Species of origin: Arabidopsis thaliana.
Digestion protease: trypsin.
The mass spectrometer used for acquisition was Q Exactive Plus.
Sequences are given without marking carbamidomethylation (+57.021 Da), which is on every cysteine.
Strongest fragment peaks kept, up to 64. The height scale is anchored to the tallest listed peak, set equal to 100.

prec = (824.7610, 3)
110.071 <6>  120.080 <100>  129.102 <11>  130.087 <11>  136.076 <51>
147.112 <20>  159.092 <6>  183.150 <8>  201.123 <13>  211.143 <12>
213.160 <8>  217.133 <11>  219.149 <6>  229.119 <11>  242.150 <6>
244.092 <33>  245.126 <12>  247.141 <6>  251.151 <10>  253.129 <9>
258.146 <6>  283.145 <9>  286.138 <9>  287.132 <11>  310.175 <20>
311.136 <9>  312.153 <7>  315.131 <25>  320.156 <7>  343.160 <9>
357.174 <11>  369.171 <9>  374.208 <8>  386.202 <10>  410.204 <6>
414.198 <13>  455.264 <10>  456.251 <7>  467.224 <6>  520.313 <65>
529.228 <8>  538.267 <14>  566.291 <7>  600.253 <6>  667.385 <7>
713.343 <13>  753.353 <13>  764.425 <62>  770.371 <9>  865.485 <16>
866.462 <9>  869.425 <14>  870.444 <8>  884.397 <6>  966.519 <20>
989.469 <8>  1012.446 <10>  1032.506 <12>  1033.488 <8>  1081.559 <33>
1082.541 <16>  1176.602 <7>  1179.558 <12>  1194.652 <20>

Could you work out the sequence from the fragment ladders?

Precursor (3+) at m/z 824.7610: neutral mass 2471.261 Da.

From the C-terminus, the y series, with water plus one proton (19.018) as its origin:
y1 147.112: +128.094 = K
y2 310.175: +163.063 = Y
y4 520.313: +210.138 = tentatively L/I + P, order unknown
y5 667.385: +147.072 = F
y6 764.425: +97.040 = P
y7 865.485: +101.060 = T
y8 966.519: +101.034 = T
y9 1081.559: +115.040 = D
y10 1194.652: +113.093 = L/I
From the end of the y ladder to the whole peptide (MH+): 1277.62 = a gap (residues unknown)

b series | from N-terminus | start H+ (1.007):
b(n) 244.092: +243.085 = tentatively D + Q, or E + N, or G + W, order unknown
b(n) 315.131: +71.039 = A
b(n) 414.198: +99.067 = V
b(n) 529.228: +115.030 = D
b(n) 600.253: +71.025 = A
b(n) 713.343: +113.090 = L/I
b(n) 770.371: +57.028 = G
b(n) 869.425: +99.054 = V
b(n) 1032.506: +163.081 = Y
b(n) 1179.558: +147.052 = F

The complement of y 1194.652 lies 99.07 from b 1179.558: V

What the steps support is [243.085]AVDALGVYFVLDTTPF[210.138]YK; they leave the rest open. L = Leu or Ile.

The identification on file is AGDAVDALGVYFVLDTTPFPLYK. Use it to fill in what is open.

243.085 Da is AGD, whose residues add up to 243.086.
210.138 Da is PL, whose residues add up to 210.137.
Calculated mass 2471.262 Da; observed 2471.261 Da.

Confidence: near certain
Fragment annotation:
* 120.080 = immonium F
* 129.102 = y1-H2O
* 130.087 = y1-NH3
* 136.076 = immonium Y
* 147.112 = y1
* 183.150 = PL-CO internal
* 201.123 = LD-CO internal
* 211.143 = PL internal
* 213.160 = VL internal
* 217.133 = PF-CO internal
* 229.119 = LD internal
* 242.150 = ALG internal
* 244.092 = b3
* 245.126 = PF internal
* 286.138 = DAV internal
* 287.132 = a4
* 310.175 = y2
* 315.131 = b4
* 343.160 = GDAV internal
* 357.174 = AVDA internal
* 374.208 = y6-NH3^2
* 386.202 = a5
* 410.204 = VYF internal
* 414.198 = b5
* 455.264 = PFPL internal
* 520.313 = y4
* 529.228 = b6
* 600.253 = b7
* 667.385 = y5
* 713.343 = b8
* 764.425 = y6
* 770.371 = b9
* 865.485 = y7
* 869.425 = b10
* 966.519 = y8
* 1032.506 = b11
* 1081.559 = y9
* 1179.558 = b12
* 1194.652 = y10